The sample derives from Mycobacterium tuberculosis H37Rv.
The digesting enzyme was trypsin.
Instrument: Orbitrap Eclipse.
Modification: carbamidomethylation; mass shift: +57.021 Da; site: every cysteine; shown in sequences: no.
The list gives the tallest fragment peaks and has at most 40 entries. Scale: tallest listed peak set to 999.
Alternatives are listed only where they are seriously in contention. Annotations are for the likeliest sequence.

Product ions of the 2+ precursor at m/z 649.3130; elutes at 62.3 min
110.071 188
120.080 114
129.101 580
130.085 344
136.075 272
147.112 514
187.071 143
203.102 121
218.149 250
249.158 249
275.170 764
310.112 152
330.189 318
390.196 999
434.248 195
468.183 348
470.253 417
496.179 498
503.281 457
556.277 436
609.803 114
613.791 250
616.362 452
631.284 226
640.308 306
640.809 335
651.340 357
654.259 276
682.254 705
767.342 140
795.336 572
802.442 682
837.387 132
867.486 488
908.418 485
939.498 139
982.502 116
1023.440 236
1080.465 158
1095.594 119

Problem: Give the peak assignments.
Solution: imm. H = 110.071; y1-H2O = 129.101; y1-NH3 = 130.085; y1 = 147.112; b2 = 187.071; y2 = 218.149; y3 = 275.170; int(GDH) = 310.112; y4 = 390.196; a5 = 468.183; y8^2 = 470.253; b5 = 496.179; y5 = 503.281; y10^2 = 556.277; y11^2 = 613.791; y6 = 616.362; precursor-H2O^2 = 640.308; precursor-H2O^2 iso1 = 640.809; a6 = 654.259; b6 = 682.254; a7 = 767.342; b7 = 795.336; y7 = 802.442; b8 = 908.418; y8 = 939.498; b9 = 1023.440; b10 = 1080.465

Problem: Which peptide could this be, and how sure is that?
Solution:
1. ADGDHWILN[Deamidated]GAK (prob. 0.99)

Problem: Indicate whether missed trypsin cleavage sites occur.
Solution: No site was missed.

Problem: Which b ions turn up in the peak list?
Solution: b2, b5, b6, b7, b8, b9 and b10.

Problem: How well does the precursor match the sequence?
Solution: The m/z calculates to 649.3122, so the error is +1.2 ppm.